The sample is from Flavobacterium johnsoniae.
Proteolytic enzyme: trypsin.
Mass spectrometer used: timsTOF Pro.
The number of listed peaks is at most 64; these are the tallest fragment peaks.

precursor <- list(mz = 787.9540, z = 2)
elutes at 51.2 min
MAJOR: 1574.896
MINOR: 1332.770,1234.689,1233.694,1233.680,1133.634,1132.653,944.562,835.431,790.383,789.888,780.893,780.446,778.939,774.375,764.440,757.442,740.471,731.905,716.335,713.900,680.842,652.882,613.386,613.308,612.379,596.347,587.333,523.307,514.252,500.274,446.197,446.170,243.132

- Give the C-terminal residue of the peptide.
  Arginine, symbol R.

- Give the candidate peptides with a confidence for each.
  IQ[+0.9840]VTSTGFKPIVQR 90%; or IQVTSTGFKPIVQR at M+1 5%
A deamidated peptide is hard to tell from a heavier isotope of the unmodified one.

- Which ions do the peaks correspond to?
  243.132 b(2), 523.307 y(9)^2+, 587.333 b(11)^2+, 612.379 y(5), 613.308 b(6)-18, 740.471 y(6), 778.939 prec-18^2+, 835.431 b(8), 944.562 y(8), 1132.653 y(10), 1233.694 y(11), 1234.689 y(11) iso1, 1332.770 y(12)

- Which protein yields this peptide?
  TonB-dependent receptor, plug (Fjoh_0928, A5FLE9), residues 66 to 79.

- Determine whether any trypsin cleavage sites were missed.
  No, none.